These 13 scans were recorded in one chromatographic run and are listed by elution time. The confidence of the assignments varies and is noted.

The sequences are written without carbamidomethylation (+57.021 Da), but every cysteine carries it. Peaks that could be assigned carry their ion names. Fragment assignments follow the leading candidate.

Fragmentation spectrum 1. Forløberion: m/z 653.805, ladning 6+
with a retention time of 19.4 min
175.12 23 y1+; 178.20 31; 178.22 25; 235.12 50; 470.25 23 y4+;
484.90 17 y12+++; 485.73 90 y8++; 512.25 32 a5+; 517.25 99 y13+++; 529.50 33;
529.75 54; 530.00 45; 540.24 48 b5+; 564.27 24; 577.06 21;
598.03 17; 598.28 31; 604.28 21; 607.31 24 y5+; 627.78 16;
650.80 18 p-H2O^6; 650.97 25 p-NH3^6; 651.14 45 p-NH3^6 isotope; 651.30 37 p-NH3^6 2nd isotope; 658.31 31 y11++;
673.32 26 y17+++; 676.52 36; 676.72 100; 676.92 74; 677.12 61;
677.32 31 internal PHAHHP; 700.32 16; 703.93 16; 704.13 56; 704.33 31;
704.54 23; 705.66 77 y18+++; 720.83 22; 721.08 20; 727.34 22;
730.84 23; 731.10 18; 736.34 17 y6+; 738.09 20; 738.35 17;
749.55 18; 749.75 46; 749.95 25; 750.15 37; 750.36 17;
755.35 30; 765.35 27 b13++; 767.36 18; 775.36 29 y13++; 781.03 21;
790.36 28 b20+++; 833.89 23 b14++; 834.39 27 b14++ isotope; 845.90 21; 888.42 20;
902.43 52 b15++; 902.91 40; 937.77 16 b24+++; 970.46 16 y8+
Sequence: SSDLHPHKHHSHEHHPHGHHPHAHHPHEHGTHR (prob. 0.90)

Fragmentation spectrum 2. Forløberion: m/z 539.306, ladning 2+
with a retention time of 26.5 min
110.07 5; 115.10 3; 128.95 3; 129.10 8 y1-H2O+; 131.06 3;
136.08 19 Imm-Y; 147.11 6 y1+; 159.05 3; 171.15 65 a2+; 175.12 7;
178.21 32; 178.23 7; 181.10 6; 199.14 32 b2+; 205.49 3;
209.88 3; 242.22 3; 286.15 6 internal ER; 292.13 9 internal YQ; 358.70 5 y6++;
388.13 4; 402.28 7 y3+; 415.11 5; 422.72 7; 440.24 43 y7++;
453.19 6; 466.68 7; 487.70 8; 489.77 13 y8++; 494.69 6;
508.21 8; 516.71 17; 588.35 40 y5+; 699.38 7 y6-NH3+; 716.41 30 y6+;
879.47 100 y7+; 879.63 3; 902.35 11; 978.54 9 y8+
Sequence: VVYQGERVK (prob. 0.99)

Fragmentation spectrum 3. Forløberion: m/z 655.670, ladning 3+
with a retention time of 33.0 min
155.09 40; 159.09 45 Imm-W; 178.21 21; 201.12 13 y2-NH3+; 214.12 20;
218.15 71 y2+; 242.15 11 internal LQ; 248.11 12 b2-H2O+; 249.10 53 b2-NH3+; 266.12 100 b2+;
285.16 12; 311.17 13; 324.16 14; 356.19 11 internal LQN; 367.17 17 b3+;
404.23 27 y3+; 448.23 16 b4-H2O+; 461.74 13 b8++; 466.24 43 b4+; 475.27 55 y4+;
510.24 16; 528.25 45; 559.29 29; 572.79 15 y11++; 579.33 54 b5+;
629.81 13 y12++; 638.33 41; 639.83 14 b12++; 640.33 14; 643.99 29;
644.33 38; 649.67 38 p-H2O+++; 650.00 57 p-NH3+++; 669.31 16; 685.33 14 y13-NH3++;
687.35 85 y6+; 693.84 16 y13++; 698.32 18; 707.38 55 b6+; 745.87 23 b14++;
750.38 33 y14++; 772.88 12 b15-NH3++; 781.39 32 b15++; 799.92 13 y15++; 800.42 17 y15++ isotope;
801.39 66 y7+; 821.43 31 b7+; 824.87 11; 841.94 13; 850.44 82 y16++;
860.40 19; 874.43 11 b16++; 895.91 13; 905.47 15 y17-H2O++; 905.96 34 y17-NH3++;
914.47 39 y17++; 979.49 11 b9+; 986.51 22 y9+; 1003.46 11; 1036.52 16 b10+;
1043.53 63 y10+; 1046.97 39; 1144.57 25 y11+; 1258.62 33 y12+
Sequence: HQTVLQNTGGKNPDAWAK (prob. 0.75)

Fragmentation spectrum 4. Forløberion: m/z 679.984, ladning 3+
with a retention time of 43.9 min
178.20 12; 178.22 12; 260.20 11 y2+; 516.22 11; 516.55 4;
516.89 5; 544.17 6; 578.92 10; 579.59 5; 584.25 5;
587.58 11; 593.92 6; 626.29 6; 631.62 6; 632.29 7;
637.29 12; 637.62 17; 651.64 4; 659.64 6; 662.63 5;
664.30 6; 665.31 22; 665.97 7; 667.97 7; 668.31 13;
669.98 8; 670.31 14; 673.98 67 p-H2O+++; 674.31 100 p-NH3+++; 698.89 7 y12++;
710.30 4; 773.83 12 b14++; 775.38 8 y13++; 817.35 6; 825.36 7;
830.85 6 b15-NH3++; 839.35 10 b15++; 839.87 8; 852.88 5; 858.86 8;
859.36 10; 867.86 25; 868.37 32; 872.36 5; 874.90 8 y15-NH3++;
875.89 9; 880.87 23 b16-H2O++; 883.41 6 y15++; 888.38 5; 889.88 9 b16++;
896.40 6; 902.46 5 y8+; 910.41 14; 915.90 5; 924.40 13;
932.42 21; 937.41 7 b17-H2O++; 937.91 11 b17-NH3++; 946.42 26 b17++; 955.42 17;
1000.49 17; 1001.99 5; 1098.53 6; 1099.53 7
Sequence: SGQSEDRQPLPGQQMTLK with a calcium ion in place of two protons (+37.947 Da); the site is not settled (prob. 0.40)

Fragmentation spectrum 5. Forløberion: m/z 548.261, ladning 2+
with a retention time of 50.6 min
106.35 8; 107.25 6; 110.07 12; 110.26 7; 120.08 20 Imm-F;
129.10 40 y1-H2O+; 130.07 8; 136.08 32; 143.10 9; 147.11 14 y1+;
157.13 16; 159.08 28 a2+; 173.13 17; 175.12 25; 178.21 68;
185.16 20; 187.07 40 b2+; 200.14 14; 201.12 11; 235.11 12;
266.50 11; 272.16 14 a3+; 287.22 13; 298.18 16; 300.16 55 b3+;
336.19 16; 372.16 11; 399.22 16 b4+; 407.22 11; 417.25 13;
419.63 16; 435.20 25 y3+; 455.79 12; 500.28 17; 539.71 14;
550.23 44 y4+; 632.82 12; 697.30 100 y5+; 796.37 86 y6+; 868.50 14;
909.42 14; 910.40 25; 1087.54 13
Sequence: DAIVFN[+0.9840]CQK (prob. 0.98)

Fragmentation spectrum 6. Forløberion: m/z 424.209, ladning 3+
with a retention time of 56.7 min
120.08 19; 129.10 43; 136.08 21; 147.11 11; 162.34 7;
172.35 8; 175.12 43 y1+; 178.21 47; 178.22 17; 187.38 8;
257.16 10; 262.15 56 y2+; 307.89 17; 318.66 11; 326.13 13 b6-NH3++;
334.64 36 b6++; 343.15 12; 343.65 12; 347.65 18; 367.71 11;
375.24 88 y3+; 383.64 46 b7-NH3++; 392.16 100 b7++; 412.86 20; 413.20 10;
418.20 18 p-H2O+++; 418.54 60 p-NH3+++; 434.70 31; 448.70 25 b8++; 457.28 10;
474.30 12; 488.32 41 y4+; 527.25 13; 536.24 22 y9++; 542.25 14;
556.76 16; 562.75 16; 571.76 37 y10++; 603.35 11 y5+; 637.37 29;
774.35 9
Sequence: KAMAVEDIISR with a calcium ion in place of two protons (+37.947 Da) (unlocalised) (prob. 0.90)

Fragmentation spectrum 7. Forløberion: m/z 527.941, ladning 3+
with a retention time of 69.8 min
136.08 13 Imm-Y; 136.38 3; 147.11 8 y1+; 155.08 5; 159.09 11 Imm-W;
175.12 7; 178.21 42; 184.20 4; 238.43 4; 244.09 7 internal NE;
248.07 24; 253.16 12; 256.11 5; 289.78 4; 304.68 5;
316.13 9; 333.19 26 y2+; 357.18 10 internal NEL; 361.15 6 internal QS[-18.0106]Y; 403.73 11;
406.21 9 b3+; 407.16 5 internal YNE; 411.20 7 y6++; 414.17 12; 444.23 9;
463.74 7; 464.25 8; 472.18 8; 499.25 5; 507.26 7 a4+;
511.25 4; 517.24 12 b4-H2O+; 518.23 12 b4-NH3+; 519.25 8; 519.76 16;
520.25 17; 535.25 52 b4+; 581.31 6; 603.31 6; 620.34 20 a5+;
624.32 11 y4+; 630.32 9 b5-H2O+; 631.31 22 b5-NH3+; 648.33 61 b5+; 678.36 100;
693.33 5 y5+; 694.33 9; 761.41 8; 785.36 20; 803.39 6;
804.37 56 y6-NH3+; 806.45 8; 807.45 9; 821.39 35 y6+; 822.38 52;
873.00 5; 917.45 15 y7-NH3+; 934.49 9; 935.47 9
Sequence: KYNELLQS[-18.0106]YQWK (prob. 0.90)

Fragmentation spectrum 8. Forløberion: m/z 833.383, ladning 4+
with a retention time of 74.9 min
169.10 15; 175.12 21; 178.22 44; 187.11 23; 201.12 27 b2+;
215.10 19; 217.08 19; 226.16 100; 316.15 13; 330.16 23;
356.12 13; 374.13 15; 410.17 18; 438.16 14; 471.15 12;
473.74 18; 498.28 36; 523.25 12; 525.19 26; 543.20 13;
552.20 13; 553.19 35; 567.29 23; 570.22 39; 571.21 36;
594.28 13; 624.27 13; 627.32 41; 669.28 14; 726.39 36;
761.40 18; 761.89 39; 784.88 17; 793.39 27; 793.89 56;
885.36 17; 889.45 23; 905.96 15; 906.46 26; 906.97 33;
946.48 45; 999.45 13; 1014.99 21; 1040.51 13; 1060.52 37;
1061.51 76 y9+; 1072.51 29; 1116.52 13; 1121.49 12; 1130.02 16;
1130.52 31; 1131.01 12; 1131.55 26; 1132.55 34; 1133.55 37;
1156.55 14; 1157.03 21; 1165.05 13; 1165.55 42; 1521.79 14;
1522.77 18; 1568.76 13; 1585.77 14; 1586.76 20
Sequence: LSNSSEGEAPSEHEPRSVVDCNVERSAEEK selected as M+2 (prob. 0.15) or ISNSSEGEAPSEHEPRSVVDCNVERSAEEK selected as M+2 (prob. 0.15)

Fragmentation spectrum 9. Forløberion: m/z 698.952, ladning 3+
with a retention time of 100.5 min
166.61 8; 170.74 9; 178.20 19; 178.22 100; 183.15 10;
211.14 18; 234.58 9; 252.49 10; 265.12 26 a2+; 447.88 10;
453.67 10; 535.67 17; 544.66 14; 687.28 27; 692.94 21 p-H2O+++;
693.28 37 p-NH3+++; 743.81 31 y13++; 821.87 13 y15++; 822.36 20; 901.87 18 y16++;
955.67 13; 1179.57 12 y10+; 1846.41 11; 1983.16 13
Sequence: EYCGVPGDGDEELLRFSN with a calcium ion in place of two protons (+37.947 Da); the site is not settled (prob. 0.40)

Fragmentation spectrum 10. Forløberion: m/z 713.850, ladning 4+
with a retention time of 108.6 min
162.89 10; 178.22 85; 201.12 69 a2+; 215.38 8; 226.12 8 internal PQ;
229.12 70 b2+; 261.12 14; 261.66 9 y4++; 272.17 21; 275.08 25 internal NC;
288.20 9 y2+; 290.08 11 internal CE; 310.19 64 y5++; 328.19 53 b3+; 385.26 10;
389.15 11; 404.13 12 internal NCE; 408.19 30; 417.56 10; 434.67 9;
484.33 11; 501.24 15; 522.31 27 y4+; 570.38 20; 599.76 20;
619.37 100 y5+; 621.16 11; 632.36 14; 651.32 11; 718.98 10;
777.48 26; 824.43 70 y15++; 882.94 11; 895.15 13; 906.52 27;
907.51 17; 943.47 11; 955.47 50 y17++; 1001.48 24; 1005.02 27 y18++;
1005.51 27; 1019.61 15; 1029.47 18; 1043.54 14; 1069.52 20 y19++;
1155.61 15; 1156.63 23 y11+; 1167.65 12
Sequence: DLVINCEVFDPQEHGN[-17.0265]INGVPPHLR (prob. 0.20) or DLVINCEVFDPQEHGNIN[-17.0265]GVPPHLR (prob. 0.20)

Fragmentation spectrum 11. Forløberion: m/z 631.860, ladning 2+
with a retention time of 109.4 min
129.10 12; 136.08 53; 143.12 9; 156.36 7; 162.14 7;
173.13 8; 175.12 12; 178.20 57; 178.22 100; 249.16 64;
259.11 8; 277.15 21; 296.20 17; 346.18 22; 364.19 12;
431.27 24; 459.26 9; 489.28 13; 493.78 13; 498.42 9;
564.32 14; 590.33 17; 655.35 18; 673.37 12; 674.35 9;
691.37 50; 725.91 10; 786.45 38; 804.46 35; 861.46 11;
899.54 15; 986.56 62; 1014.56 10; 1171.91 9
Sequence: unknown

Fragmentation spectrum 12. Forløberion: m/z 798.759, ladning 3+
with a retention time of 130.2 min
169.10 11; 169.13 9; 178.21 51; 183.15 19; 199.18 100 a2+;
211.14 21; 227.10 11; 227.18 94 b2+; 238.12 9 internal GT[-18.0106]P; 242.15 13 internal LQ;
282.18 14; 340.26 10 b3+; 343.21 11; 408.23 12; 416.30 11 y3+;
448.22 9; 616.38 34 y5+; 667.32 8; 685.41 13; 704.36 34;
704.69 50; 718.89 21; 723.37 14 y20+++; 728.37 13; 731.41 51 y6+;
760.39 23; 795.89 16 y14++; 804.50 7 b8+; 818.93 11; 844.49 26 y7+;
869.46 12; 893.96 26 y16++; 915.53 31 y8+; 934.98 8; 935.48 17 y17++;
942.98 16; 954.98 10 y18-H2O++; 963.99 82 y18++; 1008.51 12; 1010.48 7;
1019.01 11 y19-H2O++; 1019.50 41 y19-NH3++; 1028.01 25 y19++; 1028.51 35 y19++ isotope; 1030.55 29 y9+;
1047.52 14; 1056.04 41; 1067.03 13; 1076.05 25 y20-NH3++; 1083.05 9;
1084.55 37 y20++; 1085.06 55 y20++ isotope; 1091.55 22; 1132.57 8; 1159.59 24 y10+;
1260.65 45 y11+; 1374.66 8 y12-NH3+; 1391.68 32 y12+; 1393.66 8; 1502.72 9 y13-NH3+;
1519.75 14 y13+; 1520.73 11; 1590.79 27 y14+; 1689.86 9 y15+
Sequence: ILLQGT[-18.0106]PVAQMTEDAIDAERLK (prob. 0.90)

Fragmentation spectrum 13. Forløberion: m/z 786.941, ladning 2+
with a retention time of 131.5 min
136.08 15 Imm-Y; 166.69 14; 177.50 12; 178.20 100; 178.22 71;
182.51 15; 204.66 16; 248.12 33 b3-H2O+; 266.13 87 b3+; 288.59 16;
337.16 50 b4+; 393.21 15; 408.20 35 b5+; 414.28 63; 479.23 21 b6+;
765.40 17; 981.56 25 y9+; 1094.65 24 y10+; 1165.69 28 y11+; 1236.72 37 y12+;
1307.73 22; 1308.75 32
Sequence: GAHAAAITAYALTLTK (prob. 0.90)

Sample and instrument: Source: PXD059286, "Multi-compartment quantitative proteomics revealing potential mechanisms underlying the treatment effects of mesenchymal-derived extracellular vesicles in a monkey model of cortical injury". Sampled organism(s): Macaca mulatta. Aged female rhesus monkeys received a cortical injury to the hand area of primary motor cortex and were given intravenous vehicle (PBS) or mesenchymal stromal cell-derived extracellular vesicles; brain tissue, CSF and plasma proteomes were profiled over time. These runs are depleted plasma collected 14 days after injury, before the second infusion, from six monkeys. The sample: material: depleted plasma; health: cortical injury of primary motor cortex; time: 14 days after injury (before second infusion). The proteins underwent trypsin digestion. The spectra come from Orbitrap Fusion Lumos, and fragmentation was by HCD.